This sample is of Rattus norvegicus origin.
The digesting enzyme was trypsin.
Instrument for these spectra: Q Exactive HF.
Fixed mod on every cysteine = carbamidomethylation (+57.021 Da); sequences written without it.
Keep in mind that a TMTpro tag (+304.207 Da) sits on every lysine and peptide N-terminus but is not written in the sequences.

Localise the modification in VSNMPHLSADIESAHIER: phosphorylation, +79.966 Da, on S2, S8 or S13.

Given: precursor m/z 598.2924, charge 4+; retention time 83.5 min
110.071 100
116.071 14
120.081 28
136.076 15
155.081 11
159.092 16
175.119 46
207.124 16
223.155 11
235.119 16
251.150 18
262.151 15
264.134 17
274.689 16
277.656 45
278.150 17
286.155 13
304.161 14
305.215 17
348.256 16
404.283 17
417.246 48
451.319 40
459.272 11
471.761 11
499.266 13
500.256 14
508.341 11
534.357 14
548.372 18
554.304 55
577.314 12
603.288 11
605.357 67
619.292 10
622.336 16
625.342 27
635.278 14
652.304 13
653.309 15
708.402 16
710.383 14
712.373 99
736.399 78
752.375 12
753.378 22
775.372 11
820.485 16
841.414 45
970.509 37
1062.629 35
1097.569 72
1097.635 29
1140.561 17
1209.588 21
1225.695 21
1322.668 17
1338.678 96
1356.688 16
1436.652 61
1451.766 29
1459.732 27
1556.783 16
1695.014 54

S8, not S13, is consistent with y6 at 712.373, y7 at 841.414 and b10 at 1436.652. When tested against b3 at 605.357, b4 at 736.399 and b6 at 970.509, the placement at S8 holds and the placement at S2 does not. The site of modification is S8; the peptide is VSNMPHLS(+79.97)ADIESAHIER.

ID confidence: confident
Matched peaks:
110.071  imm. H
175.119  y1
207.124  internal PH-28
223.155  internal HL-28
235.119  internal PH
251.150  internal HL
277.656  y4^2
304.161  y2
305.215  tag ion
404.283  b1
417.246  y3
554.304  y4
605.357  b3
625.342  y5
708.402  a4
712.373  y6
736.399  b4
775.372  b11^2
841.414  y7
970.509  b6
1140.561  y10
1209.588  y11-98
1322.668  y12-98
1338.678  b10-98
1436.652  b10
1451.766  b11-98
1459.732  y13-98
1556.783  y14-98